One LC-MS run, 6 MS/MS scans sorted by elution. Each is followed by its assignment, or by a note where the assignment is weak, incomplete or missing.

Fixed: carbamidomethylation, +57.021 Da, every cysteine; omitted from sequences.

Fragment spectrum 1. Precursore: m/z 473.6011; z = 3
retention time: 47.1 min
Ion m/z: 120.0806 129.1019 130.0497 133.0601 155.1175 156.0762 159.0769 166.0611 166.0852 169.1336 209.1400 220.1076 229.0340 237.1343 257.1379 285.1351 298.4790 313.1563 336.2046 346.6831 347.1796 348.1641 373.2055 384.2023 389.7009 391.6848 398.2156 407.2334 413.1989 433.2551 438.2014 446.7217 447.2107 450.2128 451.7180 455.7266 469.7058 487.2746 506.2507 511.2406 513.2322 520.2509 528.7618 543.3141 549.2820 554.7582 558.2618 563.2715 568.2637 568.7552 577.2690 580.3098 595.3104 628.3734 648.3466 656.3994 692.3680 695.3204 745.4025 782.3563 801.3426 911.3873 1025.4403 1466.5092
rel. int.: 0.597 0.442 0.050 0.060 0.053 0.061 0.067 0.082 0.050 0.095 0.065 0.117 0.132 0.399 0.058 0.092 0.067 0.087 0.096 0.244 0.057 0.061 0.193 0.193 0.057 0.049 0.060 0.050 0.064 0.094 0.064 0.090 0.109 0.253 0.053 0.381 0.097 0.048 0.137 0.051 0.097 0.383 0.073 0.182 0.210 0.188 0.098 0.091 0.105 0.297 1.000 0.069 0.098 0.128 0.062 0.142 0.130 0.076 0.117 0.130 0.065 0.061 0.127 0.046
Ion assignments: y3 +M[Oxidation]KI at 407.23 | y5 +ST at 595.31 | y6 +P at 692.37 | y6(2+) at 346.68 | b5 at 543.31 | b6 +L at 656.40 | b11(2+) at 580.31 | y7-H2O at 745.40 | y7-H2O(2+) at 373.21
Candidate peptides:
1. KEITALAPSTM[Oxidation]KI, very likely
Mods: oxidation on M11; Molecular formula: C62H111N15O20S; Share of listed intensity explained: 14%; Order not shown by the fragments: K1-A5, S9-T10, K12-I13

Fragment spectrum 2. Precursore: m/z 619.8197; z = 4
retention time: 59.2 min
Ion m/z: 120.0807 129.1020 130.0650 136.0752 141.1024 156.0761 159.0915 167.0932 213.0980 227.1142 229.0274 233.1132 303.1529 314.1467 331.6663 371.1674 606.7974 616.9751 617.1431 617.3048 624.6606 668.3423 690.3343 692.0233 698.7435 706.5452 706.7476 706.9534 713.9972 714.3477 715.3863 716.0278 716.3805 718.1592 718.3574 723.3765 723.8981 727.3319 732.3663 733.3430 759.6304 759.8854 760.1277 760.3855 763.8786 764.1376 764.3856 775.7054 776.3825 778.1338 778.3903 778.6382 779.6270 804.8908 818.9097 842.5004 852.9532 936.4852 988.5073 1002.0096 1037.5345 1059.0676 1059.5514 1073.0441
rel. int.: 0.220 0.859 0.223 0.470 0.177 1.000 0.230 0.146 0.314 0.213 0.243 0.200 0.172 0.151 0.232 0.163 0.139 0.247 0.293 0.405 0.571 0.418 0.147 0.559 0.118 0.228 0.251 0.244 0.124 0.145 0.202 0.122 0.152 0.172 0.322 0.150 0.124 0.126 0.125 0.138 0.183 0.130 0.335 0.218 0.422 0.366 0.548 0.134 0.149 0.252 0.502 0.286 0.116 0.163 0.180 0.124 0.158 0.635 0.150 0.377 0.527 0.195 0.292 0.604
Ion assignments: y2 +VD at 233.11 | b18(2+) at 936.49 | b18(3+) at 624.66 | b19(2+) +M at 1002.01 | b19(3+) at 668.34 | b20(2+) +A at 1037.53 | b20(3+) at 692.02 | b21(2+) +A at 1073.04
Candidate peptides:
1. KTVCGVVSRRAAQLCGAGMAAVVD, very likely
Mods: only the fixed ones; Molecular formula: C101H178N34O32S3; Share of listed intensity explained: 22%; Organism: Homo sapiens; Order not shown by the fragments: K1-G18, V23-D24

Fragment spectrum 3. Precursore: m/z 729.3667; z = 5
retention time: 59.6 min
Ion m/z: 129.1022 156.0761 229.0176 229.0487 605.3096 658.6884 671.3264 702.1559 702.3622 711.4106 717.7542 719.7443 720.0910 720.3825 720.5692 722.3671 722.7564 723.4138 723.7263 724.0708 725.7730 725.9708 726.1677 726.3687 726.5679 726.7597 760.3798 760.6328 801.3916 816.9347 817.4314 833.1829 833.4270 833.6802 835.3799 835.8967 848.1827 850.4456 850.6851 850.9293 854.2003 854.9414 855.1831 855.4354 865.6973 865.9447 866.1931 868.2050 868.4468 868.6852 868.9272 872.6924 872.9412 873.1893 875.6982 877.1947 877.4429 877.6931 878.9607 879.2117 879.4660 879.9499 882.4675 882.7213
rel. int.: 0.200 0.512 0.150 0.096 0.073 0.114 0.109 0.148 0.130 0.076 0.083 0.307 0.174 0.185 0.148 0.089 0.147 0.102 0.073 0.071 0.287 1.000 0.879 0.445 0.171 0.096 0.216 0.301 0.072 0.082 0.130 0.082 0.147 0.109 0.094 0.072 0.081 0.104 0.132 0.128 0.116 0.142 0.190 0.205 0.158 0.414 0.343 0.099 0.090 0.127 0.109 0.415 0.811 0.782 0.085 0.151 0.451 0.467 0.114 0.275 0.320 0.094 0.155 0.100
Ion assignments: y1 +H at 156.08 | y5 at 605.31 | y16(2+) at 835.38 | b15(2+) at 816.93 | b18(3+) +GQR at 658.69 | prec-H2O(5+) at 725.77 | prec-NH3(5+) at 725.97 | prec-NH3(5+) isotope at 726.17 | prec-NH3(5+) 2nd isotope at 726.37 | prec-NH3(5+) 3rd isotope at 726.57 | b15(2+) isotope at 817.43
Candidate peptides:
1. KGRGLSLSRFSWGAEGQRPGFGYGGRASDYKSAH, toss-up

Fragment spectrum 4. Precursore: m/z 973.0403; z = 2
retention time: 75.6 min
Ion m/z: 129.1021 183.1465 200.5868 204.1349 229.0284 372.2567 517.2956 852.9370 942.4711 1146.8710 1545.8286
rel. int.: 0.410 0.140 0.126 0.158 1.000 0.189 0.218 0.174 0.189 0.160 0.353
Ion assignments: y2 +KG at 204.13 | y5 +IEA at 517.30 | y15 at 1545.83 | y9-NH3 at 942.47
Candidate peptides:
1. KASIPFSVVGSNQLIEAKG, toss-up

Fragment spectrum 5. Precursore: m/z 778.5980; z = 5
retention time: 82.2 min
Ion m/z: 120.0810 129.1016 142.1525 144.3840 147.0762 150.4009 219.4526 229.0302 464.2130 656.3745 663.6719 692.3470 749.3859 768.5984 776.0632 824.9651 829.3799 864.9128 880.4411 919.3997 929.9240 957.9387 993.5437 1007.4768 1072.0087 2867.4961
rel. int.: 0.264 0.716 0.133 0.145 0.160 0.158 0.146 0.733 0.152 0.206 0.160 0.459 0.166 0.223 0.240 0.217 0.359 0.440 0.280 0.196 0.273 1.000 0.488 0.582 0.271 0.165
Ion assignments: y13(2+) at 692.35 | y15(2+) +CN at 829.38 | y16(2+) +A at 864.91 | y18(2+) +GE at 957.94 | y19(2+) +V at 1007.48 | b8 at 880.44 | b9 +I at 993.54 | b15(2+) at 824.97 | internal-PKSPFV at 656.37 | F immonium at 120.08
Candidate peptides:
1. KIFFAGDTIPKSPFVVQVGEACNPNACRASGRGLQP, toss-up

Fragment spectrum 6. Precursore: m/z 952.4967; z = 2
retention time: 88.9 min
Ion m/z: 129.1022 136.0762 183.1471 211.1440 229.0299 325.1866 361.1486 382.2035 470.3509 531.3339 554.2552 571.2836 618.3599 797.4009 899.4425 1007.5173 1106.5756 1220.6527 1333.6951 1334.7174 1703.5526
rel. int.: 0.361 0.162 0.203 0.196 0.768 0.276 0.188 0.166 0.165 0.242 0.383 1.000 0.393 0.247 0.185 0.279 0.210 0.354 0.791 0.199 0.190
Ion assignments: y4 at 361.15 | y6 +PI at 571.28 | b5 at 531.33 | b6 +S at 618.36 | b9 +PEY at 1007.52 | b10 +V at 1106.58 | b11 +N at 1220.65 | b12 +L at 1333.70 | y6-NH3 at 554.26 | internal-LP-CO at 183.15 | internal-LP at 211.14 | internal-NLP at 325.19 | Y immonium at 136.08
Candidate peptides:
1. KAFLASPEYVNLPINGNG, very likely
Mods: none; Molecular formula: C87H134N22O26; Share of listed intensity explained: 67%; Organism: Homo sapiens; Order not shown by the fragments: K1-A5, P7-Y9, P13-I14, N15-G18

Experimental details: Origin (species): Homo sapiens. Conditions of this sample: material: frontal cortex; clinical group: Alzheimer's disease. Protease used: Lys-N. Tandem mass spectra were obtained on Orbitrap Eclipse by means of HCD fragmentation.